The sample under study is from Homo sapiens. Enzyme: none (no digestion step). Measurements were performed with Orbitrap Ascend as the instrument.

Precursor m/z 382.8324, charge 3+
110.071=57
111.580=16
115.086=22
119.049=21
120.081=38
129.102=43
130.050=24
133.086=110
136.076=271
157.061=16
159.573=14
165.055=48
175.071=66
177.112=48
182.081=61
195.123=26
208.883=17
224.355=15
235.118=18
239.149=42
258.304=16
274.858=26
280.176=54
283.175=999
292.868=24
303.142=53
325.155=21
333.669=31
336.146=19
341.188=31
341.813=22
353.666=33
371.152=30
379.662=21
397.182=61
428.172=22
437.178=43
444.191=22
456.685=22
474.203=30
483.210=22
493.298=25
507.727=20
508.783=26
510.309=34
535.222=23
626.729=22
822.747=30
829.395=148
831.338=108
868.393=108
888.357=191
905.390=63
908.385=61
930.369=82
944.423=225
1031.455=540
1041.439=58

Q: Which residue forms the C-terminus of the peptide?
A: Y, tyrosine.

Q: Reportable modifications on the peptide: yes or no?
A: Nope.

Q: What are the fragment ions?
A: 182.081 [y1 +Y], 829.395 [y6], 944.423 [y7 +D], 1031.455 [y8 +S], 397.182 [b6++], 908.385 [b7 +D], 483.210 [b8++ +G], 175.071 [a2], 136.076 [imm Y]

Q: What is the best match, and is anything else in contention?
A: DSDRYRDGY [99%]

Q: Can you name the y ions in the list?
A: y1, y6, y7 and y8.

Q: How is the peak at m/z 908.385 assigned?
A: The annotation at m/z 908.385 is b7, which stands for the first 7 residues (DSDRYRD), charge 1+.

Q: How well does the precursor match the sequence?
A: A theoretical m/z of 382.8319 puts the error at +1.4 ppm.